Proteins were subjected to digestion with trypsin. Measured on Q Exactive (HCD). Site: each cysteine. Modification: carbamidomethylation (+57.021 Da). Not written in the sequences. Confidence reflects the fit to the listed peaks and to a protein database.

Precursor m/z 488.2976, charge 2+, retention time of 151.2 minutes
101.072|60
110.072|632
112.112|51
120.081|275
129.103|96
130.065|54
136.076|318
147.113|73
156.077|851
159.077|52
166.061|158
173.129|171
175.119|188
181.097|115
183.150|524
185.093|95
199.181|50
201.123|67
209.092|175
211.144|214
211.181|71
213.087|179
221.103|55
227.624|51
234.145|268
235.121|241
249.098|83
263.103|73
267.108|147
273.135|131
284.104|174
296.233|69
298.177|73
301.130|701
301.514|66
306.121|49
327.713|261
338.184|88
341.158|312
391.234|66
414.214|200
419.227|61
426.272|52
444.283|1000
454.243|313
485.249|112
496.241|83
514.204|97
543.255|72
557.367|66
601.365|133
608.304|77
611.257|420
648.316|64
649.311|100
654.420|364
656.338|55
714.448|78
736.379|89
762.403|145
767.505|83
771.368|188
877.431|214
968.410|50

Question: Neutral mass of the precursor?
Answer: The expression (m/z − 1.00728) × 2 evaluates to 974.581 Da.

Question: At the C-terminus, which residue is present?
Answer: Lysine (K)

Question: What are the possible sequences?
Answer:
#1 [-17.0265]-QPLPIPISK	high, 99%

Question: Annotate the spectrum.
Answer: 147.113 -> y1+, 234.145 -> y2+, 444.283 -> y4+, 557.367 -> y5+, 654.420 -> y6+, 327.713 -> y6++, 767.505 -> y7+, 209.092 -> b2+, 419.227 -> b4+, 129.103 -> y1-H2O+, 426.272 -> y4-H2O+, 181.097 -> a2+, 391.234 -> a4+, 298.177 -> int. PIS, 101.072 -> imm(Q)

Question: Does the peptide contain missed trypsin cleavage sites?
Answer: None were missed.

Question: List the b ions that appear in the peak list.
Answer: b2 and b4.